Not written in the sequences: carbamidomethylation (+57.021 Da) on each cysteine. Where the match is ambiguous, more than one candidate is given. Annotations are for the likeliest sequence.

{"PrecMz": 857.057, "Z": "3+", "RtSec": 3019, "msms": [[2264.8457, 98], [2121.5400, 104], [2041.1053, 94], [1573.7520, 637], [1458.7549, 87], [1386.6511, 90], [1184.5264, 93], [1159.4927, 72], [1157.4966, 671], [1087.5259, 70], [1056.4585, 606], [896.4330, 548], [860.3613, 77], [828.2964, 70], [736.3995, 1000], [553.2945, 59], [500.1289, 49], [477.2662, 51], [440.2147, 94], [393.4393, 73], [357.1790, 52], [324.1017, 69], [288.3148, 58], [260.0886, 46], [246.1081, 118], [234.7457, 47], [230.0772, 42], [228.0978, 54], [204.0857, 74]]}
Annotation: b3-H2O 228.10, internal ND 230.08, b3 246.11, internal YC 324.10, internal PLND 440.21, internal PLNDI 553.29, y6 736.40, b7 860.36, y7 896.43, y8 1056.46, y9 1157.50, b10 1184.53
Putative IDs:
1) SGTYCYKPLNDITCCPSYTIR | fairly high, 90%
Mods: only the fixed ones; Formula: C110H169N29O36S3; Precursor neutral mass: 2568.149 Da; Order not fixed by the main ion series: S1-T3, Y4-K7, P8-N10, D11-I12, P16-R21

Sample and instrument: Sample: Schistosoma mansoni. The digestion used trypsin.